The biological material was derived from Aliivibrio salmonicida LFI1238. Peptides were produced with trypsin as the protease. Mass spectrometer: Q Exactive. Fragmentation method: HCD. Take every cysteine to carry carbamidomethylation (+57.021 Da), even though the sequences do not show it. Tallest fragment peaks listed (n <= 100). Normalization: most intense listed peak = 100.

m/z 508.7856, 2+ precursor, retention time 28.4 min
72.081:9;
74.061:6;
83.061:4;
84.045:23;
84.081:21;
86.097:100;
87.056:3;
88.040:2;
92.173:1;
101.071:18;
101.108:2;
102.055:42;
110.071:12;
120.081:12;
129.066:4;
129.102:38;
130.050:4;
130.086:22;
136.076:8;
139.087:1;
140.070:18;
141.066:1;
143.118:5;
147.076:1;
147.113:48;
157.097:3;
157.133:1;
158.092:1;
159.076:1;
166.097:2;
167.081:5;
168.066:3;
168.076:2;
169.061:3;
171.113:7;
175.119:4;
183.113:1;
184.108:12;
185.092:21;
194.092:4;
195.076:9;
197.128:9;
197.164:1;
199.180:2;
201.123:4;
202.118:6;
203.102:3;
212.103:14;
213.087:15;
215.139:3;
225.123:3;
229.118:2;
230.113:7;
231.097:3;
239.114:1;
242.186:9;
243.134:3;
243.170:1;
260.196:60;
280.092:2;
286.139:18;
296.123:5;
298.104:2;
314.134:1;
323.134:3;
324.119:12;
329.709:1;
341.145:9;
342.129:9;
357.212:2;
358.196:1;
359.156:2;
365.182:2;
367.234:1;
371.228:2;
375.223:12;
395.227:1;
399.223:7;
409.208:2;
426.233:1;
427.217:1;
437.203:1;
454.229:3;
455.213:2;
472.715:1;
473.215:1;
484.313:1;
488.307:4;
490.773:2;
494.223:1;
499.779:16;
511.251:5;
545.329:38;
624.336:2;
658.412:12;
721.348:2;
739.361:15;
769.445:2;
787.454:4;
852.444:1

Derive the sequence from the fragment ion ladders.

Precursor: m/z 508.7856; charge: 2+; neutral mass: 1015.557 Da.

y ions read from the C-terminal end; the starting point is water plus a proton (19.018):
y1 147.113: +128.095 = K
y2 260.196: +113.083 = L/I
y3 375.223: +115.027 = D
y4 488.307: +113.084 = L/I
y5 545.329: +57.022 = G
y6 658.412: +113.083 = L/I
y7 787.454: +129.042 = E
Last y -> MH+ (whole peptide): 229.11 = maybe Q + T; order not shown

From a start of one proton (1.007), the b ions read from the N-terminal end:
b2 230.113: +229.106 = maybe Q + T; order not shown
b3 359.156: +129.043 = E

Sequence with mass gaps: <229.106>ELGLDLK. Read L as L or I.

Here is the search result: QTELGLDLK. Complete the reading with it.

QT accounts for the 229.106 gap (calc. 229.106).
Its calculated mass is 1015.555 Da, and the precursor gives 1015.557.

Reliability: 99%
Annotated peaks:
| m/z | ion |
|---|---|
| 74.061 | immonium T |
| 84.045 | immonium E-H2O |
| 84.081 | immonium K-NH3 |
| 86.097 | immonium L/I |
| 88.040 | immonium D |
| 101.071 | a1 |
| 101.108 | immonium K |
| 102.055 | immonium E |
| 129.102 | y1-H2O |
| 130.086 | y1-NH3 |
| 143.118 | int. LG-CO |
| 147.113 | y1 |
| 171.113 | int. LG |
| 201.123 | int. LD-CO |
| 202.118 | a2 |
| 203.102 | int. TE-CO |
| 212.103 | b2-H2O |
| 213.087 | b2-NH3 |
| 215.139 | int. EL-CO |
| 225.123 | int. EL-H2O |
| 229.118 | int. LD |
| 230.113 | b2 |
| 231.097 | int. TE |
| 242.186 | y2-H2O |
| 243.134 | int. EL |
| 243.170 | y2-NH3 |
| 260.196 | y2 |
| 286.139 | int. GLD |
| 329.709 | y6 2+ |
| 341.145 | b3-H2O |
| 342.129 | b3-NH3 |
| 357.212 | y3-H2O |
| 358.196 | y3-NH3 |
| 359.156 | b3 |
| 375.223 | y3 |
| 399.223 | int. LGLD |
| 454.229 | b4-H2O |
| 455.213 | b4-NH3 |
| 488.307 | y4 |
| 499.779 | p-H2O 2+ |
| 511.251 | b5-H2O |
| 545.329 | y5 |
| 624.336 | b6-H2O |
| 658.412 | y6 |
| 739.361 | b7-H2O |
| 769.445 | y7-H2O |
| 787.454 | y7 |
| 852.444 | b8-H2O |